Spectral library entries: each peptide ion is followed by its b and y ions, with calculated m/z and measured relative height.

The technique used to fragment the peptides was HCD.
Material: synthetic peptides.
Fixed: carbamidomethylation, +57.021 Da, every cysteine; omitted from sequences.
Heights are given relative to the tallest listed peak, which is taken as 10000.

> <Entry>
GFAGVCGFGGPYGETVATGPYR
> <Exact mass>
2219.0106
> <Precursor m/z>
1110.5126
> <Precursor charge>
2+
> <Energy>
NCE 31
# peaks
[1424.680, 10000] y14
[1310.638, 6558] y12
[664.341, 6440] y6
[492.257, 5923] y4
[1788.801, 5522] y17
[593.304, 5142] y5
[1050.521, 5073] y10
[1628.770, 4956] y16
[1367.659, 4526] y13
[333.156, 4390] b4
[864.457, 3032] y8
[435.235, 2522] y3
[175.119, 2474] y1
[1571.749, 2068] y15
[432.224, 1929] b5
[894.904, 1671] y17²⁺
[763.410, 1631] y7
[592.255, 1422] b6
[205.097, 1282] b2
[649.276, 1146] b7
[276.134, 1030] b3
[796.345, 941] b8
[853.366, 781] b9
[1213.585, 553] y11
[786.378, 529] y15²⁺
[814.889, 456] y16²⁺
[655.822, 431] y12²⁺
[910.388, 402] b10
[1170.504, 397] b12
[1008.468, 354] y20²⁺
[972.949, 255] y19²⁺
[1356.568, 252] b14
[1556.684, 251] b16
[1457.615, 230] b15
[944.438, 176] y18²⁺
[1944.891, 62] y19
[1887.869, 42] y18
[338.182, 14] y2

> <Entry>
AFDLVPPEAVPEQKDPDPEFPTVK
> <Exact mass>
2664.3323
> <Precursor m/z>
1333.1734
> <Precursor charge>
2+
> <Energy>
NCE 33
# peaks
[334.140, 10000] b3
[817.445, 4688] y7
[444.282, 3696] y4
[447.224, 2271] b4
[219.113, 1465] b2
[1029.525, 1422] y9
[347.229, 1019] y3
[591.350, 978] y5
[147.113, 870] y1
[246.181, 426] y2
[1144.552, 408] y10

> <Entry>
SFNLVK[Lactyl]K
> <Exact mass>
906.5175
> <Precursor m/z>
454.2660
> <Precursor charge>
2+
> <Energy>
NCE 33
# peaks
[347.229, 10000] y2
[673.424, 6323] y5
[446.297, 4460] y3
[147.113, 4045] y1
[235.108, 3726] b2
[559.381, 2737] y4
[349.151, 1589] b3
[462.235, 508] b4

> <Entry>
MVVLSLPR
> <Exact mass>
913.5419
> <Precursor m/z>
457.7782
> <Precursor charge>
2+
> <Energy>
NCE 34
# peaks
[684.440, 10000] y6
[585.372, 5806] y5
[472.288, 4771] y4
[231.116, 4451] b2
[783.509, 1455] y7
[175.119, 1024] y1
[272.172, 1022] y2
[330.185, 696] b3
[385.256, 474] y3

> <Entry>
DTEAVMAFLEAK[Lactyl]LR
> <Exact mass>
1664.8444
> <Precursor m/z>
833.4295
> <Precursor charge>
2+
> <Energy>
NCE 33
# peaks
[175.119, 10000] y1
[1150.629, 4250] y9
[1019.588, 2786] y8
[948.551, 2416] y7
[346.124, 1780] b3
[417.162, 1670] b4
[510.298, 1284] y8²⁺
[801.483, 1169] y6
[559.356, 1131] y4
[1249.697, 997] y10
[217.082, 910] b2
[516.230, 842] b5
[978.460, 709] b9
[688.399, 629] y5

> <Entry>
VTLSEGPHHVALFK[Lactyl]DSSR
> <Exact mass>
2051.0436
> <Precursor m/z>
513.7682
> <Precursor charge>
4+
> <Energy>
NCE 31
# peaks
[175.119, 10000] y1
[464.210, 6763] y4
[551.278, 3228] y14³⁺
[664.326, 3035] y5
[201.123, 2930] b2
[349.183, 2106] y3
[924.479, 1907] y7
[811.394, 1631] y6
[564.793, 1521] b11²⁺
[462.743, 1461] y7²⁺
[869.929, 1039] y15²⁺
[733.381, 912] y12²⁺
[621.336, 867] b12²⁺
[529.275, 797] b10²⁺
[826.413, 794] y14²⁺
[262.151, 724] y2
[314.207, 541] b3
[995.516, 535] y8
[761.892, 497] y13²⁺
[406.201, 446] y6²⁺
[411.219, 398] y10³⁺
[694.870, 310] b13²⁺
[232.609, 282] y4²⁺
[580.288, 277] y15³⁺
[175.095, 235] y3²⁺
[1128.580, 183] b11
[616.325, 157] y10²⁺
[587.304, 141] b6
[1094.584, 115] y9
[821.415, 98] b8
[684.356, 48] b7
[958.474, 37] b9
[271.136, 29] y6³⁺

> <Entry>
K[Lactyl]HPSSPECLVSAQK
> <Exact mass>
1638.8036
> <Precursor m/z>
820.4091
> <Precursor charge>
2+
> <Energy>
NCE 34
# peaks
[338.182, 10000] b2
[433.241, 1075] y4
[532.309, 460] y5
[346.208, 341] y3
[275.171, 327] y2
[645.393, 294] y6
[835.394, 270] b7
[609.299, 217] b5
[147.113, 209] y1
[1365.647, 196] b12
[522.267, 133] b4

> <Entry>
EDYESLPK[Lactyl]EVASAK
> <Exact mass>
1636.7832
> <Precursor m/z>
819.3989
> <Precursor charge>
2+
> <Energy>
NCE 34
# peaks
[901.499, 10000] y8
[245.077, 2739] b2
[1101.615, 1937] y10
[147.113, 1508] y1
[1014.583, 1277] y9
[376.219, 1157] y4
[408.140, 1076] b3
[475.287, 1072] y5
[451.253, 1006] y8²⁺
[604.330, 991] y6
[218.150, 728] y2
[305.182, 595] y3
[1230.658, 447] y11
[804.446, 437] y7
[624.215, 233] b5
[537.183, 228] b4

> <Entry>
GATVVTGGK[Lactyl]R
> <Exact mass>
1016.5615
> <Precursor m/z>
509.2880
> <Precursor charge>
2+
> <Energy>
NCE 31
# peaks
[590.326, 10000] y5
[689.394, 9326] y6
[489.278, 4231] y4
[230.114, 3733] b3
[329.182, 2285] b4
[175.119, 2076] y1
[788.462, 1477] y7
[432.257, 740] y3
[428.250, 685] b5
[129.066, 572] b2
[422.232, 540] b9²⁺
[889.510, 489] y8
[529.298, 108] b6
[345.201, 89] y6²⁺
[445.259, 86] y8²⁺
[586.320, 62] b7

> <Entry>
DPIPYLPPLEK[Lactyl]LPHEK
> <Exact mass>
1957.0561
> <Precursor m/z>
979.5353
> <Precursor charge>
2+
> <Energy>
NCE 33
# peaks
[1259.699, 10000] y10
[630.353, 5010] y10²⁺
[510.267, 2338] y4
[1632.900, 1910] y13
[213.087, 1548] b2
[1162.647, 1439] y9
[326.171, 1267] b3
[586.287, 811] b5
[1372.783, 792] y11
[699.371, 689] b6
[823.467, 629] y6
[581.827, 564] y9²⁺
[413.214, 543] y3
[952.510, 503] y7
[623.351, 450] y5
[423.224, 418] b4
[1065.594, 283] y8
[1535.847, 242] y12
[147.113, 236] y1
[276.155, 235] y2
[686.895, 152] y11²⁺
[816.953, 99] y13²⁺

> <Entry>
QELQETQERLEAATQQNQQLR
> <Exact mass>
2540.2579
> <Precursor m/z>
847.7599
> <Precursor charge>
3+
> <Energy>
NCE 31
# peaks
[175.119, 10000] y1
[1142.586, 6270] y19²⁺
[258.108, 3965] b2
[1022.014, 3684] y17²⁺
[914.480, 3262] y7
[371.193, 2520] b3
[957.493, 1870] y16²⁺
[1086.565, 1771] y9
[1015.528, 1631] y8
[1086.044, 1431] y18²⁺
[906.969, 1248] y15²⁺
[288.203, 875] y2
[628.294, 692] b5
[658.363, 655] y5
[778.419, 641] y13²⁺
[457.744, 635] y7²⁺
[700.368, 615] y12²⁺
[508.268, 459] y8²⁺
[842.940, 366] y14²⁺
[416.262, 342] y3
[878.429, 267] b15²⁺
[1384.670, 209] b11

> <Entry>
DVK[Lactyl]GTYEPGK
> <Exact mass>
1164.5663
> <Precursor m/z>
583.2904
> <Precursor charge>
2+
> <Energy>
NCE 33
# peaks
[301.187, 10000] y3
[751.362, 6631] y7
[951.478, 3511] y8
[147.113, 3013] y1
[476.243, 2262] y8²⁺
[215.103, 1295] b2
[415.219, 1235] b3
[204.134, 1052] y2
[694.341, 746] y6
[430.230, 723] y4
[593.293, 525] y5

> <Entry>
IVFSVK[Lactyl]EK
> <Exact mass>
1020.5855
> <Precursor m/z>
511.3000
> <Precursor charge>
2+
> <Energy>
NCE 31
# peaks
[809.440, 10000] y6
[213.160, 3240] b2
[662.372, 2744] y5
[476.271, 1921] y3
[908.509, 1674] y7
[575.340, 1168] y4
[147.113, 793] y1
[405.224, 652] y6²⁺
[276.155, 550] y2
[288.174, 143] y4²⁺
[447.260, 141] b4
[546.329, 63] b5
[360.228, 38] b3
[746.445, 28] b6

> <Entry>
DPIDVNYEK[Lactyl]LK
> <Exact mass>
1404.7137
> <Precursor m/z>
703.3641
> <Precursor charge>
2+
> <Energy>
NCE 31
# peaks
[213.087, 10000] b2
[147.113, 9580] y1
[1080.557, 8960] y8
[441.198, 6870] b4
[866.462, 5459] y6
[326.171, 4785] b3
[260.197, 4565] y2
[460.313, 3123] y3
[965.530, 2917] y7
[752.419, 2527] y5
[589.356, 2474] y4
[540.266, 2469] b5
[654.309, 1401] b6
[1193.641, 1306] y9
[1146.531, 1141] b9
[645.851, 859] y10²⁺
[817.373, 241] b7
[483.269, 123] y7²⁺